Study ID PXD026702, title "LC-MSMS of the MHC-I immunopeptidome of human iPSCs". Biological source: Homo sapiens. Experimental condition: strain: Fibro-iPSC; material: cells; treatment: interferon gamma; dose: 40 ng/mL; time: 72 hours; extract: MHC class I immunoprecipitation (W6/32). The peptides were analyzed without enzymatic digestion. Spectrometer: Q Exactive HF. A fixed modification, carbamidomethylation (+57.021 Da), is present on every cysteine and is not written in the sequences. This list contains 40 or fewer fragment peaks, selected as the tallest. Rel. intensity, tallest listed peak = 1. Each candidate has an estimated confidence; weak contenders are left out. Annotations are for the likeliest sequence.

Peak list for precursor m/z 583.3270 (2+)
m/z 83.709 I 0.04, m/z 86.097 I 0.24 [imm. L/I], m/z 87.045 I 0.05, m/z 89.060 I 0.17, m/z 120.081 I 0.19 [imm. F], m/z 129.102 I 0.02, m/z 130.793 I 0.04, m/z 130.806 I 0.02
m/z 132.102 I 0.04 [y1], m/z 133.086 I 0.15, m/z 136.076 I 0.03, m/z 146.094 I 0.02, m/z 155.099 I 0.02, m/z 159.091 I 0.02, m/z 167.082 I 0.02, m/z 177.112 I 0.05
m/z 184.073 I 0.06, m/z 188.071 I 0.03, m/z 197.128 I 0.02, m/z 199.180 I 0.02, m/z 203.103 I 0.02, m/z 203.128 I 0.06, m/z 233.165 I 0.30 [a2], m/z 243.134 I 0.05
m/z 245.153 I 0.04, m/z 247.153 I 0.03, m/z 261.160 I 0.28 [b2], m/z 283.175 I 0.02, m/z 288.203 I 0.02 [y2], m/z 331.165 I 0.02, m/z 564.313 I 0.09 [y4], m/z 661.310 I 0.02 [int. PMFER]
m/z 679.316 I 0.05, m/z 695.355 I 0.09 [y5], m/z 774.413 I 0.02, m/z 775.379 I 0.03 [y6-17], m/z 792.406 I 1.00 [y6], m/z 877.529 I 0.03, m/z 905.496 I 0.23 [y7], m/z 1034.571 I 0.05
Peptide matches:
* FLLPMFERL (firm, 99%)
Chemical formula: C57H88N12O12S
Calculated monoisotopic mass: 1164.6365 Da
Mass error: +2.5 ppm
Intensity explained: 69%
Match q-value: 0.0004
Taxon: Homo sapiens
Observed mass: 1164.639 Da